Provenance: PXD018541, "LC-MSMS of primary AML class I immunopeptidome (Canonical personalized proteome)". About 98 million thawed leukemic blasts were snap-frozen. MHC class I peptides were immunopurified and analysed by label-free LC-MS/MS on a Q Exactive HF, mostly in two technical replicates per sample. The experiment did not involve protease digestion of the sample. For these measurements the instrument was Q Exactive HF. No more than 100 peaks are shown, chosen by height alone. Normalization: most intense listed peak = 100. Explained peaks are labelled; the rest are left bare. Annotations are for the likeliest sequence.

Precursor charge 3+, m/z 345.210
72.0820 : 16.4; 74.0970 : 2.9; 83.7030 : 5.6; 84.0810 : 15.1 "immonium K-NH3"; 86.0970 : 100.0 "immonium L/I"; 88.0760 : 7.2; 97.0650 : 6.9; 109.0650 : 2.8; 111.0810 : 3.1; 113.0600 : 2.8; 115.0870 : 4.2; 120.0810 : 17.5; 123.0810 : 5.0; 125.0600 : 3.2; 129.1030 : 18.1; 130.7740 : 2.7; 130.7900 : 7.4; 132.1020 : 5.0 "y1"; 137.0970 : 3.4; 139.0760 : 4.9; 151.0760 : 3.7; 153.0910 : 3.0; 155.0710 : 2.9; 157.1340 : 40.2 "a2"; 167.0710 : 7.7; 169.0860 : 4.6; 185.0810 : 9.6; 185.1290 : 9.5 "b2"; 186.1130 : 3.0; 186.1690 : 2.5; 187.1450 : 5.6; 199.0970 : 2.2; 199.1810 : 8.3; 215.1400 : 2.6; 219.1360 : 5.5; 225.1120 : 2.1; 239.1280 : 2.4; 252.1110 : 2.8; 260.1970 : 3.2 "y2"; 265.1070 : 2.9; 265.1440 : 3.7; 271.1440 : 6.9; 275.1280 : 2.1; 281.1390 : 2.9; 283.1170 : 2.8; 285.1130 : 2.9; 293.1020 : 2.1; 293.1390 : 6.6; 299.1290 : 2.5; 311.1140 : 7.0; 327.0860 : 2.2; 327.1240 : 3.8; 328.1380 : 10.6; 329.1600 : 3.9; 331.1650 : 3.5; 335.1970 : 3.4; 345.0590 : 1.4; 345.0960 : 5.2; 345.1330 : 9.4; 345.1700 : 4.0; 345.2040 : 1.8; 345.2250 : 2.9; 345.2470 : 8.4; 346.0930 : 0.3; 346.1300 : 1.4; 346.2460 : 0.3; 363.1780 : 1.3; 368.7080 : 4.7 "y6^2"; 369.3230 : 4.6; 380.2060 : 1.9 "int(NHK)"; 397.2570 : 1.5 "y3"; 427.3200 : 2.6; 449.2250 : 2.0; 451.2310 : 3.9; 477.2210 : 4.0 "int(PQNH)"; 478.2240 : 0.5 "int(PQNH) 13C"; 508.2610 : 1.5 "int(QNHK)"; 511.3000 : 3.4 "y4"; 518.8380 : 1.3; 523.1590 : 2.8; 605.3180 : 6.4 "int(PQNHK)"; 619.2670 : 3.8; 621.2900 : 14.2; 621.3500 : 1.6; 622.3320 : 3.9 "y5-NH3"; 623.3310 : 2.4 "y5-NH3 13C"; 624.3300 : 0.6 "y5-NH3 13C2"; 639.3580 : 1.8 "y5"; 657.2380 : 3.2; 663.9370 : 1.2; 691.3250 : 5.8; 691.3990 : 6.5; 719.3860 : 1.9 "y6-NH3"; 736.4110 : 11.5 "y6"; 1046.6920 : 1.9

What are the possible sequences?
ALLPQNHKL, probability 0.99

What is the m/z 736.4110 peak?
The identity of the m/z 736.4110 peak is y6: the last 6 residues (PQNHKL), charge 1+.

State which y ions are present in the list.
y1, y2, y3, y4, y5 and y6.

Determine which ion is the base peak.
m/z 86.0970, ion immonium L/I, the immonium ion of leucine or isoleucine.

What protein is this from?
Symplekin (SYMPK, Q92797), residues 796 to 804.